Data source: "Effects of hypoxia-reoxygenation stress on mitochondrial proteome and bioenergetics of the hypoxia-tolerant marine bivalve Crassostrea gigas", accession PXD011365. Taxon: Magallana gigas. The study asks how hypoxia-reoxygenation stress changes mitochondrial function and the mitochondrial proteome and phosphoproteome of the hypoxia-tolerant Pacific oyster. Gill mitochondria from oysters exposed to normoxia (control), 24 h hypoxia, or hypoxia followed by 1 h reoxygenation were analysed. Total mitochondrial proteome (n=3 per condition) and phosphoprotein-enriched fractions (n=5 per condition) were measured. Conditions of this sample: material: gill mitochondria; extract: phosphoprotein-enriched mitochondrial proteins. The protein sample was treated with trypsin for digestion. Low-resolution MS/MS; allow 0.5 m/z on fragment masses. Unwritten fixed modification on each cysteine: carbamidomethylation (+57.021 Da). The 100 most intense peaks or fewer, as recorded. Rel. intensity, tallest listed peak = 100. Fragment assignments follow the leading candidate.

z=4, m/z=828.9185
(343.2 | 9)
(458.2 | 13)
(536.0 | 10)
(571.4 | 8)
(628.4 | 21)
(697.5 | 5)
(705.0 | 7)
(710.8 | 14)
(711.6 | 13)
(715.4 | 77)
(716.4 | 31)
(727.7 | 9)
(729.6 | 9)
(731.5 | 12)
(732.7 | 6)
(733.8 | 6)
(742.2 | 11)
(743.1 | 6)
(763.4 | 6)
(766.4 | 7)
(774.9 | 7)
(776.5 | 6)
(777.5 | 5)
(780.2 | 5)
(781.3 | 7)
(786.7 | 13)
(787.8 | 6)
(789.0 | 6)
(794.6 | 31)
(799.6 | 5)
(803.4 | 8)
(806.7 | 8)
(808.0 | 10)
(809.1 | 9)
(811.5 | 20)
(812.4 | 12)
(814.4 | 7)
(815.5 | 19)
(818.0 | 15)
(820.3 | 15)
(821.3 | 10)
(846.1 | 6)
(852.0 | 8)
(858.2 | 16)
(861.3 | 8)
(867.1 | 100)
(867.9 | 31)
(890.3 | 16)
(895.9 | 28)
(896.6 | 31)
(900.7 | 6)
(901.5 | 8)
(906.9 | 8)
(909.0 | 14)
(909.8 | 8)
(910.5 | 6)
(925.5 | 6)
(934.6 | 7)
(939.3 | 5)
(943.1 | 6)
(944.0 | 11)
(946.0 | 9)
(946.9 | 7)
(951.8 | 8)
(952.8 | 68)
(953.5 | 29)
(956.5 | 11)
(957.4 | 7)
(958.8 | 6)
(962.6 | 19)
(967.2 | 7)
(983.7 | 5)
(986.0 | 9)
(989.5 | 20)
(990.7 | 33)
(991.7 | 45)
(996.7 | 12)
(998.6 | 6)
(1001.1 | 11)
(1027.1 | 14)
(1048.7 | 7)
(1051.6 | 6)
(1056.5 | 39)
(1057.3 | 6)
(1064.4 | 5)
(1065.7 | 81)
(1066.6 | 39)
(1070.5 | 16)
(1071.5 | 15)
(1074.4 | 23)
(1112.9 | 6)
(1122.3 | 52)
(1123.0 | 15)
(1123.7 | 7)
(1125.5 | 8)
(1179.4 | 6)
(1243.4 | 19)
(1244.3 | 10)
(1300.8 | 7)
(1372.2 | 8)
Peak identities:
y3+ +PVK: 343.2
y4+ +D: 458.2
y5+ +L: 571.4
y6+ +G: 628.4
y7+ +S: 715.4
y9+ +QI: 956.5
y10+ +N: 1070.5
y10++: 536.0
b13++: 729.6
b17++: 944.0
b18++ +N: 1001.1
b19++ +E: 1065.7
b19+++: 710.8
b20++ +I: 1122.3
b21+++ +N: 786.7
b22++ +Q: 1243.4
b23+++ +I: 867.1
b24+++ +S: 895.9
b26+++ +GL: 952.8
y7-H2O+: 697.5
y8-NH3+: 811.5
b29+++ or b19-H2O++: 1056.5
y7+ isotope: 716.4
y8-NH3+ isotope: 812.4
y9+ isotope: 957.4
Candidate sequences:
1) SLEGVNHPMLEHLSLNDNEINQISGLDPVK	90%
PTMs: none
Calculated mass: 3311.6456 Da
Precursor mass error: -0.2 ppm
Share of listed intensity explained: 45%
Residues whose order the peaks leave open: S1-L13, S14-D17, P28-K30